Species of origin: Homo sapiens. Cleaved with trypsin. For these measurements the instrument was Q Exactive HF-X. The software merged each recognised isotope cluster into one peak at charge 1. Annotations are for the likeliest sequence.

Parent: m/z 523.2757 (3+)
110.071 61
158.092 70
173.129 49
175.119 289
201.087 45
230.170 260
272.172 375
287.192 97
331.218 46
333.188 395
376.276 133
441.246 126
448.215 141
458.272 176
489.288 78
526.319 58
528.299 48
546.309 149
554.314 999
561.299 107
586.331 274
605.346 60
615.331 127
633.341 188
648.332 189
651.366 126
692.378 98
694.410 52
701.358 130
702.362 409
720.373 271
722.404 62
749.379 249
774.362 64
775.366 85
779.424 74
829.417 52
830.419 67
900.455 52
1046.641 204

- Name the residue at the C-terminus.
  R, that is, arginine.

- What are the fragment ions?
  158.092 y1-NH3; 175.119 y1; 230.170 intact tag; 331.218 b1; 333.188 y3; 448.215 y4; 489.288 b3; 528.299 b4-H2O; 546.309 b4; 561.299 y5; 605.346 a5; 615.331 b5-H2O; 633.341 b5; 648.332 y6; 692.378 a6; 702.362 b6-H2O; 720.373 b6; 749.379 y7

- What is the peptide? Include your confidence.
  #1 (tmt)-TASGSSVTSLDGTR: very high

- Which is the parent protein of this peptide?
  Protein NDRG1 (NDRG1, Q92597), residues 328 to 341.